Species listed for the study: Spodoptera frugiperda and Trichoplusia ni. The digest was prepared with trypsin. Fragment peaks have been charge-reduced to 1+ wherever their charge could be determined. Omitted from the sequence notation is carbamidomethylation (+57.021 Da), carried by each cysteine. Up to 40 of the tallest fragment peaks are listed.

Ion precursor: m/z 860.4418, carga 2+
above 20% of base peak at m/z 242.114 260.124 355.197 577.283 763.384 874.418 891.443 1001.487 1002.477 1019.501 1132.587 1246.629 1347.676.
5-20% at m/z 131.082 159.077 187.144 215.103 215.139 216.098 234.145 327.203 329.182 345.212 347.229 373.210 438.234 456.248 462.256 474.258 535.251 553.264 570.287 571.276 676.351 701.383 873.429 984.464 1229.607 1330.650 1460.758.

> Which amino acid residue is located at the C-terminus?
It is lysine (K).

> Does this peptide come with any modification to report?
No, none.

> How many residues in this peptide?
The peptide has 16 residues.

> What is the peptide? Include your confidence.
1. SATITNIQQSVDDLSK: 99%

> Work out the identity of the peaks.
1347.676 (y(12)), 1002.477 (y(9)-NH3), 1019.501 (y(9)), 1246.629 (y(11)), 763.384 (y(7)), 260.124 (b(3)), 242.114 (b(3)-H2O), 1132.587 (y(10)), 577.283 (y(5)), 891.443 (y(8)), 874.418 (y(8)-NH3), 355.197 (b(4)-H2O), 1001.487 (y(9)-H2O), 234.145 (y(2)), 462.256 (y(4)), 187.144 (internal TI-CO), 216.098 (internal TN), 159.077 (b(2)), 1330.650 (y(12)-NH3), 676.351 (y(6)), 456.248 (b(5)-H2O), 215.139 (internal TI), 1460.758 (y(13)), 329.182 (internal ITN), 701.383 (b(7)), 347.229 (y(3)), 1229.607 (y(11)-NH3), 873.429 (y(8)-H2O), 474.258 (b(5)), 570.287 (b(6)-H2O), 571.276 (b(6)-NH3), 131.082 (a(2)), 345.212 (a(4)), 215.103 (internal VD), 373.210 (b(4))

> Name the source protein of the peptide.
Uncharacterized protein LOC113500711 (LOC113500711, A0A7E5W9S7, Trichoplusia ni), residues 201 to 216.